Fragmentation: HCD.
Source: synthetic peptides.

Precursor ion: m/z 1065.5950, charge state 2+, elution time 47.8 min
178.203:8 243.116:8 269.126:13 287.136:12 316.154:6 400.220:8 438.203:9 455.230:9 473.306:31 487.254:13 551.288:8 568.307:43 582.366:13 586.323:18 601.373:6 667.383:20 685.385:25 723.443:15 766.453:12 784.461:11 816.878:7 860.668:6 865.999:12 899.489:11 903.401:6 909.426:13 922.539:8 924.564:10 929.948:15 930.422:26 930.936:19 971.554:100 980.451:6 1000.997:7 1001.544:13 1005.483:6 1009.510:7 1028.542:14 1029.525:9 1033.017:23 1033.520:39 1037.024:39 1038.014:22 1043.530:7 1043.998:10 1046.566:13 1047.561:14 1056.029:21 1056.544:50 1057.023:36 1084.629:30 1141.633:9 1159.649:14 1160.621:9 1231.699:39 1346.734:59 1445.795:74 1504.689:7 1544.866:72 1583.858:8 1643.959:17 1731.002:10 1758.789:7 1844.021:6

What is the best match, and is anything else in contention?
#1 GTQLSVVVDFLPTTAQPTKK (prob. 99%)

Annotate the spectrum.
473.306,y4
601.373,y5
971.554,y9
1084.629,y10
1231.699,y11
1346.734,y12
1445.795,y13
1544.866,y14
1643.959,y15
1731.002,y16
865.999,y16++
1844.021,y17
922.539,y17++
287.136,b3
400.220,b4
487.254,b5
586.323,b6
685.385,b7
784.461,b8
899.489,b9
1046.566,b10
1159.649,b11
269.126,b3-H2O
568.307,b6-H2O
667.383,b7-H2O
766.453,b8-H2O
1028.542,b10-H2O
1029.525,b10-NH3
1141.633,b11-H2O
1047.561,b10 isotope

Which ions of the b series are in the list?
b3, b4, b5, b6, b7, b8, b9, b10 and b11.

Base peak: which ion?
It is y9 at m/z 971.554: the last 9 residues (PTTAQPTKK), charge 1+.